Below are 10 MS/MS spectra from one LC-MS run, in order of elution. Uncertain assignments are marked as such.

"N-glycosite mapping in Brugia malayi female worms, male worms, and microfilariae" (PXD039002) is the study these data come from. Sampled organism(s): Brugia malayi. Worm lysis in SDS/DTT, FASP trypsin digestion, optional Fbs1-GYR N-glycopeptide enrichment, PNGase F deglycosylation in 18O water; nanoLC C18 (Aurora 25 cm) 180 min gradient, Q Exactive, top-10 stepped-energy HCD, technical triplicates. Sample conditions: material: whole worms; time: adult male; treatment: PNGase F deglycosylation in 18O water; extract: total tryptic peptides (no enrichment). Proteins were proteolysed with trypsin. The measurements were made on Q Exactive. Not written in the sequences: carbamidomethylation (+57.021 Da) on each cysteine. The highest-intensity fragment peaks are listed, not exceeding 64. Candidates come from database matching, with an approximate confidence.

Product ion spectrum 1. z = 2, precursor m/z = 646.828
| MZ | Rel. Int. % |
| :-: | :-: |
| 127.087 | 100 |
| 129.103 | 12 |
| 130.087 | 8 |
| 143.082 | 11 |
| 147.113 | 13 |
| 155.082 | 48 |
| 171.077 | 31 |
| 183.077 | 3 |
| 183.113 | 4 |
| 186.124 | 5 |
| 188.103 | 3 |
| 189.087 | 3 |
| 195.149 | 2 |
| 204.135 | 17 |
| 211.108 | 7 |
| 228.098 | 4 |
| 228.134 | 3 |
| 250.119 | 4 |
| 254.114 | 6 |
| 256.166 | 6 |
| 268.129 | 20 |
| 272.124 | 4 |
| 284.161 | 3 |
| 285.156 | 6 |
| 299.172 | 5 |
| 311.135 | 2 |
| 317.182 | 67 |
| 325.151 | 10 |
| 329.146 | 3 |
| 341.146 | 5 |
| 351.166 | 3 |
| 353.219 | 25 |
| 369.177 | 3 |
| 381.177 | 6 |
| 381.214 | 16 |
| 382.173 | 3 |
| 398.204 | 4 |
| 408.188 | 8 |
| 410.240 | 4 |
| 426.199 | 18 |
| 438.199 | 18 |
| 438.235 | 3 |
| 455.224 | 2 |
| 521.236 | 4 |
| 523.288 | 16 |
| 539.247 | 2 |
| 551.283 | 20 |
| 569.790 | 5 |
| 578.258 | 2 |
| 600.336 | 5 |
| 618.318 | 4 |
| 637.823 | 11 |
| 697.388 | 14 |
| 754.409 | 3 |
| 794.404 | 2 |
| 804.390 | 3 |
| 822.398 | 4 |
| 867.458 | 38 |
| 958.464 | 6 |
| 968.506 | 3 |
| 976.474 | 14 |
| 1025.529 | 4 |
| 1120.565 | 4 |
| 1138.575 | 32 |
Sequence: GPP[Oxidation]GTP[Oxidation]GPP[Oxidation]GIP[Oxidation]GK
Match confidence: 75%
Fragment matches: {"a2": 127.09, "y1-H2O": 129.10, "y1-NH3": 130.09, "internal P[Oxidation]G-CO": 143.08, "y1": 147.11, "b2": 155.08, "internal P[Oxidation]G": 171.08, "internal PP[Oxidation]-CO": 183.11, "y2-H2O": 186.12, "y2": 204.14, "internal PP[Oxidation]": 211.11, "b3-H2O": 250.12, "internal P[Oxidation]GT-H2O": 254.11, "b3": 268.13, "internal P[Oxidation]GT": 272.12, "internal P[Oxidation]GI": 284.16, "y3-H2O": 299.17, "y3": 317.18, "b4": 325.15, "internal GTP[Oxidation]G": 329.15, "internal PP[Oxidation]GT": 369.18, "internal P[Oxidation]GPP[Oxidation]": 381.18, "internal PP[Oxidation]GI": 381.21, "a5": 398.20, "b5-H2O": 408.19, "b5": 426.20, "internal P[Oxidation]GPP[Oxidation]G": 438.20, "b6-H2O": 521.24, "b6": 539.25, "internal P[Oxidation]GPP[Oxidation]GI": 551.28, "y12^2": 569.79, "b7-H2O": 578.26, "y6": 600.34, "y13^2": 618.32, "p-H2O^2": 637.82, "y7": 697.39, "y8": 754.41, "y9": 867.46, "b11-H2O": 958.46, "y10": 968.51, "b11": 976.47, "y11": 1025.53, "y12-H2O": 1120.57, "y12": 1138.58}

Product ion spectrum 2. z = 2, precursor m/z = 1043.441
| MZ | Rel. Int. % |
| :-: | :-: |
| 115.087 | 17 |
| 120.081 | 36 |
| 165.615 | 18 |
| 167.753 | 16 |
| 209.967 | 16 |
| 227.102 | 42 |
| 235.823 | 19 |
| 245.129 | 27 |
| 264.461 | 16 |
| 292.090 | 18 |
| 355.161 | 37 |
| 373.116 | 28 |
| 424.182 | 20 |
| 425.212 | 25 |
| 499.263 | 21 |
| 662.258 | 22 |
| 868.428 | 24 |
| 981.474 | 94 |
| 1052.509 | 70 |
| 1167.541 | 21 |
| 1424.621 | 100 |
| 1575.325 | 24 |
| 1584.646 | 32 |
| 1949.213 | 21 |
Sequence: FPEQCPCDAP[Oxidation]AGPSGGP[Oxidation]GPR
Match confidence: 35%
Fragment matches: {"imm. F": 120.08, "internal PE": 227.10, "b2": 245.13, "internal PEQ": 355.16, "internal PCD": 373.12, "y4-NH3": 425.21, "y5": 499.26, "b5": 662.26, "y10": 868.43, "y11": 981.47, "y12": 1052.51, "y13": 1167.54, "y15": 1424.62, "y16": 1584.65}

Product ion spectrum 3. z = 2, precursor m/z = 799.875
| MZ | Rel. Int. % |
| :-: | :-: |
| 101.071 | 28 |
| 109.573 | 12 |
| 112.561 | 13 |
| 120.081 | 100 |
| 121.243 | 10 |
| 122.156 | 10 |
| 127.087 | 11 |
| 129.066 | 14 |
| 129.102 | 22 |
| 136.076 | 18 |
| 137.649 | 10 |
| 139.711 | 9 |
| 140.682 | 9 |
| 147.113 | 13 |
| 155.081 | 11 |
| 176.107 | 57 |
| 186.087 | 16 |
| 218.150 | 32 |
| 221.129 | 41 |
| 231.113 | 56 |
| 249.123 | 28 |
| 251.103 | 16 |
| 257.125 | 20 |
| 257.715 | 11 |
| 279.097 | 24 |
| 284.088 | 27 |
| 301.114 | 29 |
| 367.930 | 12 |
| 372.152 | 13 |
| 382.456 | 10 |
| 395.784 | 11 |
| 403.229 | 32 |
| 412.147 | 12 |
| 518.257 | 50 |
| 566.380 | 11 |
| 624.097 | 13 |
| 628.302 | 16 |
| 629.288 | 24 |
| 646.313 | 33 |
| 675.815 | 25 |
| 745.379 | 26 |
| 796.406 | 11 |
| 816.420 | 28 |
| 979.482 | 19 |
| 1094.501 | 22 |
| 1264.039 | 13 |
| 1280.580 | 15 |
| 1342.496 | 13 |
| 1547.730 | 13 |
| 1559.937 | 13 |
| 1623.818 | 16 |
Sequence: FTAGQDYAVQN[Deamidated]GQAK
Match confidence: 99%
Fragment matches: {"imm. Q": 101.07, "imm. F": 120.08, "internal AG": 129.07, "y1-H2O": 129.10, "imm. Y": 136.08, "y1": 147.11, "internal GQ": 186.09, "y2": 218.15, "a2": 221.13, "b2-H2O": 231.11, "b2": 249.12, "internal DY-CO": 251.10, "internal AGQ": 257.13, "internal DY": 279.10, "internal GQD": 301.11, "internal AGQD": 372.15, "y4": 403.23, "y5": 518.26, "y6-NH3": 629.29, "y6": 646.31, "y13^2": 675.82, "y7": 745.38, "y8": 816.42, "y9": 979.48, "y10": 1094.50}

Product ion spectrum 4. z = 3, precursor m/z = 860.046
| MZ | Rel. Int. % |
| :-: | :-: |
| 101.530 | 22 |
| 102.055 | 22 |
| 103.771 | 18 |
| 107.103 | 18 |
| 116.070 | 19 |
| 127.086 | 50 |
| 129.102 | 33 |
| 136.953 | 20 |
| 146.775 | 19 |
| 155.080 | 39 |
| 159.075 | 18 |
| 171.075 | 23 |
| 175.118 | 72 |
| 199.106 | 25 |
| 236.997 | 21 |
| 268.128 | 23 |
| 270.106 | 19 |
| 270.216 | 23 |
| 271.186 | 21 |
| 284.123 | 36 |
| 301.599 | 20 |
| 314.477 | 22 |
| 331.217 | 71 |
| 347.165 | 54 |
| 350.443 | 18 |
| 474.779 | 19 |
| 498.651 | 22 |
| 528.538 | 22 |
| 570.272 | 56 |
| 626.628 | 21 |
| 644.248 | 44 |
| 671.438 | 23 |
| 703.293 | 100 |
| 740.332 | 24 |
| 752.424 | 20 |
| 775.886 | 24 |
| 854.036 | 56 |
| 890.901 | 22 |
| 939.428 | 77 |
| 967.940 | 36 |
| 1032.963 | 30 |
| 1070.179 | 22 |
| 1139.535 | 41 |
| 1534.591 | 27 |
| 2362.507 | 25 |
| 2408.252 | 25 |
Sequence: TGSDGPEGPP[Oxidation]GDAGIDGPPGKPGSDGDR
Match confidence: 35%
Fragment matches: {"imm. E": 102.06, "b2": 159.08, "y1": 175.12, "internal GPP[Oxidation]": 268.13, "internal DGP": 270.11, "internal GPE": 284.12, "y3": 347.17, "y12^2": 570.27, "b7": 644.25, "y7": 703.29, "p-H2O^3": 854.04, "y19^2": 890.90, "y20^2": 939.43, "y21^2": 967.94, "y12": 1139.54}

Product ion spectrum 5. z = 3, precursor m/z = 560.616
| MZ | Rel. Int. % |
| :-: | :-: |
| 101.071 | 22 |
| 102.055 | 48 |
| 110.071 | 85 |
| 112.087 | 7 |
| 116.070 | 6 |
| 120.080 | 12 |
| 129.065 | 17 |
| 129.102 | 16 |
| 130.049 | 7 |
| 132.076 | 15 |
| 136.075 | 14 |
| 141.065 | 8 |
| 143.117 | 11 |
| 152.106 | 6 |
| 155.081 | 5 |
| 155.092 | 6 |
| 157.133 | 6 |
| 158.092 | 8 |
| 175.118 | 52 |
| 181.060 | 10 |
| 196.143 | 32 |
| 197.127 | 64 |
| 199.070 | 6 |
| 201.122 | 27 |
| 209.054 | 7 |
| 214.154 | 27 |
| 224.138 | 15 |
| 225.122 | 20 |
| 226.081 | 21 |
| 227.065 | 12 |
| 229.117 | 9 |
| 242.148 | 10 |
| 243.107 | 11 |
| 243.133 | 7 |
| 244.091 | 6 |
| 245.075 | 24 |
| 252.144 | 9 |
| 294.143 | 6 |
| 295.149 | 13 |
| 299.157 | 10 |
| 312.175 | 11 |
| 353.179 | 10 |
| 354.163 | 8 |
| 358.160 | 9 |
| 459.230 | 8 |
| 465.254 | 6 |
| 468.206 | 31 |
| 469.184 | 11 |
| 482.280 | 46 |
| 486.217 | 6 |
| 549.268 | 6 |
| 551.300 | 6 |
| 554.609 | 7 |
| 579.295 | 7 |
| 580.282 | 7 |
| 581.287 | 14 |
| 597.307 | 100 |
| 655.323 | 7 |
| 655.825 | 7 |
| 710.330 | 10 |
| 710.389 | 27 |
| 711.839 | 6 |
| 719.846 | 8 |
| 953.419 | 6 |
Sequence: QLEDLENQIN[Deamidated]GLHR
Match confidence: 99%
Fragment matches: {"a1": 101.07, "imm. E": 102.06, "imm. H": 110.07, "imm. R-NH3": 112.09, "y1-NH3": 158.09, "y1": 175.12, "internal DL-CO": 201.12, "a2": 214.15, "b2-H2O": 224.14, "b2-NH3": 225.12, "internal EN-H2O": 226.08, "internal ED-H2O": 227.07, "internal DL": 229.12, "b2": 242.15, "internal NQ": 243.11, "internal LE": 243.13, "internal EN": 244.09, "internal ED": 245.08, "y2-NH3": 295.15, "y5^2": 299.16, "y2": 312.18, "b3-H2O": 353.18, "b3-NH3": 354.16, "internal LED": 358.16, "y4-NH3": 465.25, "b4-H2O": 468.21, "y4": 482.28, "b4": 486.22, "p-H2O^3": 554.61, "y5-NH3": 580.28, "b5-H2O": 581.29, "y5": 597.31, "y11^2": 655.32, "y11^2 iso1": 655.83, "b6-H2O": 710.33, "y6": 710.39, "y12^2": 719.85, "b8-NH3": 953.42}

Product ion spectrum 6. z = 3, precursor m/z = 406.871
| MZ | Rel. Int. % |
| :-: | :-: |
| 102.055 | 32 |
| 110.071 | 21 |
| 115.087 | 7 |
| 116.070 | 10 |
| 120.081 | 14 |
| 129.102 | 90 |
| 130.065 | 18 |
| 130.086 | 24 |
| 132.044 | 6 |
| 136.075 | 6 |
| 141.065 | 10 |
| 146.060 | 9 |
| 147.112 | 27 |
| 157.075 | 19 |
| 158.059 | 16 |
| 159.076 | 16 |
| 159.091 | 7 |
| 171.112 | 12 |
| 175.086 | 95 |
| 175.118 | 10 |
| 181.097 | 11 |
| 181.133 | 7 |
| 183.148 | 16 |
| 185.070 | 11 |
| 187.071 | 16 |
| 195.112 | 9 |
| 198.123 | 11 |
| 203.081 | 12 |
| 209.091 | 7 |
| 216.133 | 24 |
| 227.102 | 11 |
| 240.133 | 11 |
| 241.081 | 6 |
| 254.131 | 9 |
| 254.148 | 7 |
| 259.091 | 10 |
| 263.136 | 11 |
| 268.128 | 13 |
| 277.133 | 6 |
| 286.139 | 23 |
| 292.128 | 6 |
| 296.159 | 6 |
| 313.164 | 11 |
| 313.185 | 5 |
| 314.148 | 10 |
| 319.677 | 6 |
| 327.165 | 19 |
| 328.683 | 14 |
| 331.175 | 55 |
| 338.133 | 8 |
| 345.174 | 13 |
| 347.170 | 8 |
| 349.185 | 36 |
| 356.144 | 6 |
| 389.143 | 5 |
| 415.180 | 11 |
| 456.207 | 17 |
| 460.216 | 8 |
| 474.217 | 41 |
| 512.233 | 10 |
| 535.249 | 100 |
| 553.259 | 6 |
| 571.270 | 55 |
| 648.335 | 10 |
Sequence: SKEEPIGEW[Oxidation]K
Match confidence: 90%
Fragment matches: {"imm. E": 102.06, "y1-H2O": 129.10, "y1-NH3": 130.09, "y1": 147.11, "imm. W": 159.09, "b2-H2O": 198.12, "b2": 216.13, "y4^2": 268.13, "b5-H2O^2": 277.13, "b5^2": 286.14, "b3-H2O": 327.17, "y2-H2O": 331.18, "internal EEP-H2O": 338.13, "b3": 345.17, "y2": 349.19, "internal EEP": 356.14, "internal GEW[Oxidation]": 389.14, "b4-H2O": 456.21, "y3-H2O": 460.22, "b4": 474.22, "y4": 535.25, "b5-H2O": 553.26, "b5": 571.27, "y5": 648.34}

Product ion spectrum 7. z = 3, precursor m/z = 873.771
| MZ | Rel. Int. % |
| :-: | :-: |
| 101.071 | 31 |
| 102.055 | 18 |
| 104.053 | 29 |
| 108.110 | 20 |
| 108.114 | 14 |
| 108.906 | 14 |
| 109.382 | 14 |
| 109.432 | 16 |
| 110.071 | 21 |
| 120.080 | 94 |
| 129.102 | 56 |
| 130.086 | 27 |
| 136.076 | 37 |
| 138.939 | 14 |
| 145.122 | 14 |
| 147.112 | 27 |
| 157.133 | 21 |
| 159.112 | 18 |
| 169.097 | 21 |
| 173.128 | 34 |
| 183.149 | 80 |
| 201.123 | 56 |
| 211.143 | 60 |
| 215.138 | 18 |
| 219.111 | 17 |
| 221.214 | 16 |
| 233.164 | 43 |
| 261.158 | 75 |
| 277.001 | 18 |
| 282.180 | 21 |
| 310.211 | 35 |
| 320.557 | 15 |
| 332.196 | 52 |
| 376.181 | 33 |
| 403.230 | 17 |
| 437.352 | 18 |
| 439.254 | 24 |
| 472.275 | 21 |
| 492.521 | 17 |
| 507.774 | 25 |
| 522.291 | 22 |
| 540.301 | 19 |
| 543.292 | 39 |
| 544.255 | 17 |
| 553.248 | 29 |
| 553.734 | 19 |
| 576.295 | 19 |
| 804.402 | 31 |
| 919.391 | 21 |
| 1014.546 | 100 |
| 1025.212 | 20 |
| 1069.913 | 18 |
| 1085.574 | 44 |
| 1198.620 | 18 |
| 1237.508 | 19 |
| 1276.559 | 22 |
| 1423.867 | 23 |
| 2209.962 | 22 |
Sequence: LFALN[Deamidated]GNENMTSLQAPIVETVDNK
Match confidence: 65%
Next best: LFALNGN[Deamidated]ENMTSLQAPIVETVDNK (prob. 10%); LFALNGNEN[Deamidated]MTSLQAPIVETVDNK (prob. 10%)
Fragment matches, assuming the first: {"imm. Q": 101.07, "imm. E": 102.06, "imm. M": 104.05, "imm. F": 120.08, "y1-H2O": 129.10, "y1-NH3": 130.09, "y1": 147.11, "a2": 233.16, "b2": 261.16, "internal API": 282.18, "internal PIV": 310.21, "b3": 332.20, "y3": 376.18, "internal PIVE": 439.25, "y9^2": 507.77, "internal PIVET": 540.30, "y10^2": 543.29, "y5": 576.30, "y7": 804.40, "y9": 1014.55, "y10": 1085.57}

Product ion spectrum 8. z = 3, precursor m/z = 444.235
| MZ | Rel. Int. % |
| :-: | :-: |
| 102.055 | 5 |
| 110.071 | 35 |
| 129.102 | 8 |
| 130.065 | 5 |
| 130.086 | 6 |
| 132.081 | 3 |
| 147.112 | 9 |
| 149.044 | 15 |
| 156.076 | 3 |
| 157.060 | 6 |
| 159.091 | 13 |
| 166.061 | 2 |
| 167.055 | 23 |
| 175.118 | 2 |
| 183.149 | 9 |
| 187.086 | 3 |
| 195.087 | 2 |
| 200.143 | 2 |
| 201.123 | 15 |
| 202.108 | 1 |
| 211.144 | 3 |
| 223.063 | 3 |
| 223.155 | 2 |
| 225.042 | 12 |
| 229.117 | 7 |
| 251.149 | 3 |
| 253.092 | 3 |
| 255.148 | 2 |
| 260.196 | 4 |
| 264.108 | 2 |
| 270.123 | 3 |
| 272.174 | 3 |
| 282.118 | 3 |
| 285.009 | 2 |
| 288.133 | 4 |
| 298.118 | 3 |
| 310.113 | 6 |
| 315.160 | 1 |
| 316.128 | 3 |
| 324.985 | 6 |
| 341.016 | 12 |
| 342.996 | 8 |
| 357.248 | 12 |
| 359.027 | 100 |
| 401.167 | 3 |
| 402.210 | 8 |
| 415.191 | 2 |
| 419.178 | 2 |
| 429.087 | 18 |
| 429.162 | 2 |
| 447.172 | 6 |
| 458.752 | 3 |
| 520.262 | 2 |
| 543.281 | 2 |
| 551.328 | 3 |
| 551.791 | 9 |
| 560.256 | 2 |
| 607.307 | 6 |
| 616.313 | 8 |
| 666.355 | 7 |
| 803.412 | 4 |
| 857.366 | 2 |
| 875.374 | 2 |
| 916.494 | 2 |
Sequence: VEWLHN[Deamidated]GHPLK
Match confidence: 99%
Fragment matches: {"imm. E": 102.06, "imm. H": 110.07, "y1-H2O": 129.10, "y1-NH3": 130.09, "y1": 147.11, "imm. W": 159.09, "a2": 201.12, "b2": 229.12, "y2": 260.20, "internal HN[Deamidated]G": 310.11, "y3": 357.25, "y7^2": 402.21, "internal HN[Deamidated]GH": 447.17, "y8^2": 458.75, "y9-NH3^2": 543.28, "y5": 551.33, "y9^2": 551.79, "y10-H2O^2": 607.31, "y10^2": 616.31, "y6": 666.36, "y7": 803.41, "y8": 916.49}

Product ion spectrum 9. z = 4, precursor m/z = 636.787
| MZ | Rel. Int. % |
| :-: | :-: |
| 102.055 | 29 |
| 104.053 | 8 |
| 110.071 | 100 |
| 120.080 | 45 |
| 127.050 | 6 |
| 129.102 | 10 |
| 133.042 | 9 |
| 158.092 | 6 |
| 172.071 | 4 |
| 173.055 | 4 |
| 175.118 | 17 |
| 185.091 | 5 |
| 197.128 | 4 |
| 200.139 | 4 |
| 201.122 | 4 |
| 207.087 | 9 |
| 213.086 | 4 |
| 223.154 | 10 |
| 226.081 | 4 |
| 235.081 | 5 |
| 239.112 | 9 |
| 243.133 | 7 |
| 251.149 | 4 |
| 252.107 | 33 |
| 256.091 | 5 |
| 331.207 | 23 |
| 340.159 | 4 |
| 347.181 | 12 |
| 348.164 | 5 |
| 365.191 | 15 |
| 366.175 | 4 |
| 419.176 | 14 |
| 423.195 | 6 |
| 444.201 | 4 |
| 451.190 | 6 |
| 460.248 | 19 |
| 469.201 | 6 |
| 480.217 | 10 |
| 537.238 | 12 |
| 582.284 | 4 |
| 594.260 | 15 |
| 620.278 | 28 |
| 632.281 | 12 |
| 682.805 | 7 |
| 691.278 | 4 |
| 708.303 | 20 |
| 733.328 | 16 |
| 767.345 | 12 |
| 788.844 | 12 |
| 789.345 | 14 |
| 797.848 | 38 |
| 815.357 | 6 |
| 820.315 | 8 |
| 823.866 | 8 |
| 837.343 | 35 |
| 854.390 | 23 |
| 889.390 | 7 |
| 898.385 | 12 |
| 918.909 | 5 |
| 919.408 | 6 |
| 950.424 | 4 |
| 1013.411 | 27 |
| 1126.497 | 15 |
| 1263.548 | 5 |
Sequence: HNLN[Deamidated]GGNELETTHIDMFCEGVR
Match confidence: 98%
Fragment matches: {"imm. E": 102.06, "imm. M": 104.05, "imm. H": 110.07, "imm. F": 120.08, "imm. C(cam)": 133.04, "y1-NH3": 158.09, "internal GN": 172.07, "internal N[Deamidated]G": 173.06, "y1": 175.12, "internal HI-CO": 223.15, "b2-NH3": 235.08, "internal TH": 239.11, "internal EL": 243.13, "internal HI": 251.15, "b2": 252.11, "y3": 331.21, "internal TTH": 340.16, "b3-H2O": 347.18, "b3-NH3": 348.16, "b3": 365.19, "internal HID": 366.18, "b8^2": 419.18, "y4": 460.25, "internal ETTH": 469.20, "b4": 480.22, "b5": 537.24, "b6": 594.26, "y5": 620.28, "y10^2": 632.28, "y11^2": 682.81, "b7-NH3": 691.28, "b7": 708.30, "y12^2": 733.33, "y6": 767.35, "y13-H2O^2": 788.84, "y13-H2O^2 iso1": 789.35, "y13^2": 797.85, "b15-NH3^2": 815.36, "b8-NH3": 820.32, "b15^2": 823.87, "b8": 837.34, "y14^2": 854.39, "b16^2": 889.39, "y7": 898.39, "y15^2": 918.91, "y15^2 iso1": 919.41, "b9": 950.42, "y8": 1013.41, "y9": 1126.50, "y10": 1263.55}

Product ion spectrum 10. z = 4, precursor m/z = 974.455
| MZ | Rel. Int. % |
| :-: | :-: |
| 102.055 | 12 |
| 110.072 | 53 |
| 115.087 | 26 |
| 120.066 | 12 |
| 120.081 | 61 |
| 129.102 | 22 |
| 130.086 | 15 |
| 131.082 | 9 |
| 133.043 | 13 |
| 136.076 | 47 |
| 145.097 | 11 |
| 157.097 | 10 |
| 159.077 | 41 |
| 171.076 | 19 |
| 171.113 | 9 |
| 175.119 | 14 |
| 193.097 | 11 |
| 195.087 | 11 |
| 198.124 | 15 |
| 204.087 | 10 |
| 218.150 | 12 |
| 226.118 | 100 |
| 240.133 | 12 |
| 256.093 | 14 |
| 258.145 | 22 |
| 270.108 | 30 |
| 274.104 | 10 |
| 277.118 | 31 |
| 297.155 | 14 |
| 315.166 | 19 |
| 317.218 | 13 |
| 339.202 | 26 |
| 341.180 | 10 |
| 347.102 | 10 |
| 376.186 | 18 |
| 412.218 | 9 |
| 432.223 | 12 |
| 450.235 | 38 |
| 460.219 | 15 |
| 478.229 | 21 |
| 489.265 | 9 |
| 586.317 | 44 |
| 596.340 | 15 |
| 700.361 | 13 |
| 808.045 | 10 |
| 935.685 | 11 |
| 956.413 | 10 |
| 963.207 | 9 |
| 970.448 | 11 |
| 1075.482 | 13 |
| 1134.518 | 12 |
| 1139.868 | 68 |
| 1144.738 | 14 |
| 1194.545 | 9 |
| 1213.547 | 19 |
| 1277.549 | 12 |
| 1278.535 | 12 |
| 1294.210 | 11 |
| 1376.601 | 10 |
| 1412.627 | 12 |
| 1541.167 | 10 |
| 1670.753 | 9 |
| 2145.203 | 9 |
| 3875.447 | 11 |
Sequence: TGVGYPQLSAVLECADAAHGLN[Deamidated]GHVVSDGGCTNPGDVAK
Match confidence: 60%
Fragment matches: {"imm. E": 102.06, "imm. H": 110.07, "y1-H2O": 129.10, "y1-NH3": 130.09, "a2": 131.08, "imm. C(cam)": 133.04, "imm. Y": 136.08, "b2": 159.08, "y2": 218.15, "b3-H2O": 240.13, "b3": 258.15, "internal PGD": 270.11, "b4-H2O": 297.16, "b4": 315.17, "y3": 317.22, "internal PQL": 339.20, "internal CAD": 347.10, "a5": 450.24, "b5-H2O": 460.22, "b5": 478.23, "y5": 489.27, "y6": 586.32, "internal PQLSAV": 596.34, "y7": 700.36, "y11": 1075.48, "y34^3": 1139.87, "y13": 1277.55, "y14": 1376.60}